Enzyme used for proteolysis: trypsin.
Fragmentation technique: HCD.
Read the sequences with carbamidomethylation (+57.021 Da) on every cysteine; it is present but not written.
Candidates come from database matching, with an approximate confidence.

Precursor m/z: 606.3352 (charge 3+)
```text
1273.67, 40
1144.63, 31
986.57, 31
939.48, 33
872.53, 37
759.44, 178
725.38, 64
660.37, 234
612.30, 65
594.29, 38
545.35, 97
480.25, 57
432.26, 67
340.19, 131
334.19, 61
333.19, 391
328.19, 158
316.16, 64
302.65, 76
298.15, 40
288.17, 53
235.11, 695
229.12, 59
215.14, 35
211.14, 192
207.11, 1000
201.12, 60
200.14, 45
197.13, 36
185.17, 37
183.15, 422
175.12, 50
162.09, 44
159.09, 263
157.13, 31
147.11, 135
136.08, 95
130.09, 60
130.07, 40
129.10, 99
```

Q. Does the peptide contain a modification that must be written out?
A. No, none.

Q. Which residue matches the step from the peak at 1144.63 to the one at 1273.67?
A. Gap: 129.04 | Match: glutamate (E) | Residue mass: 129.04

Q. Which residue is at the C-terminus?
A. It is lysine (K).

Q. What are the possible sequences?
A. SFVPIEGTNLVDLVWK (very strong, 99%)

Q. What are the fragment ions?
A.
207.11  a2
235.11  b2
183.15  PI-CO internal
333.19  y2
159.09  immonium W
660.37  y5
211.14  PI internal
759.44  y6
328.19  LVD internal
147.11  y1
340.19  PIE internal
129.10  y1-H2O
545.35  y4
432.26  y3
612.30  PIEGTN internal
316.16  b3-H2O
130.09  y1-NH3
201.12  DL-CO internal
229.12  DL internal
1273.67  y11
872.53  y7
197.13  VP internal
1144.63  y10
986.57  y8

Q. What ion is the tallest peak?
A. m/z 207.11 = a2; the first 2 residues (SF), charge 1+, minus CO.

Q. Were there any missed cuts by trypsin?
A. No.

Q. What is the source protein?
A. Xaa pro aminopeptidase (EmuJ_000864100, A0A068YFP8), residues 144 to 159.

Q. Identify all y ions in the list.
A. y1, y2, y3, y4, y5, y6, y7, y8, y10 and y11.